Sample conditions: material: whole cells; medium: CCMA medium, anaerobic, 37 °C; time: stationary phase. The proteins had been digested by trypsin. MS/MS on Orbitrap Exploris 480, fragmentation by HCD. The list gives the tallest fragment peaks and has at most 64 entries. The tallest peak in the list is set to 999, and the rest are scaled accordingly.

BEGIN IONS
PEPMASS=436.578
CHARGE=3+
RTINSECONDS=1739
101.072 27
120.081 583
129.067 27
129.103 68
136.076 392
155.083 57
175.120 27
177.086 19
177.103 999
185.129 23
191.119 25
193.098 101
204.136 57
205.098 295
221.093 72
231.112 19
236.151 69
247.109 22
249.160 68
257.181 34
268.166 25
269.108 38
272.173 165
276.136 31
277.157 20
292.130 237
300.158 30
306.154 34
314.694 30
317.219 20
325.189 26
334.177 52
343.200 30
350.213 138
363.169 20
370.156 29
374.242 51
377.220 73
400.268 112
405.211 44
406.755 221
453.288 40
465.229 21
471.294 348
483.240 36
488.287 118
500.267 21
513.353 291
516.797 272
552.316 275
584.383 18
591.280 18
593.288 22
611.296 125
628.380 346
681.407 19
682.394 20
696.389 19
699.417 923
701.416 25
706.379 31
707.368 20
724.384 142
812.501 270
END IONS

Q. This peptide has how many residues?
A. A total of 12 residues.

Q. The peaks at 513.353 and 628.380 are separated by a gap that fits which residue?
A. The gap amounts to 115.027; the matching residue is aspartate (D) at residue mass 115.027.

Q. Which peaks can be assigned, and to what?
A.
177.103,a2
699.417,y6
120.081,immonium F
136.076,immonium Y
628.380,y5
205.098,b2
513.353,y4
552.316,y10^2
516.797,y9^2
812.501,y7
292.130,int AGY
406.755,y7^2
272.173,y2
350.213,y6^2
488.287,y8^2
400.268,y3
193.098,int GY-CO
221.093,int GY
249.160,int YI-CO
334.177,int GYI
257.181,y4^2
276.136,b3
300.158,int IAD
314.694,y5^2
129.067,int AG
175.120,y1
101.072,int AG-CO
185.129,int IA
682.394,y6-NH3
277.157,int YI
681.407,y6-H2O

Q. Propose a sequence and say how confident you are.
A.
- GFAGYIADLKPR - 0.99

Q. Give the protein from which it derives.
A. Oligopeptide/dipeptide ABC transporter, periplasmic oligopeptide/dipeptide-binding protein (DVU_0169, Q72FP4, Nitratidesulfovibrio vulgaris), residues 325 to 336.

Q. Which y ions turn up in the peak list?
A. y1, y2, y3, y4, y5, y6, y7, y8, y9 and y10.

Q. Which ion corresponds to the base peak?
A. The peak at m/z 177.103 belongs to a2, i.e. the first 2 residues (GF), charge 1+, minus CO.

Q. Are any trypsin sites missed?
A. The peptide contains none.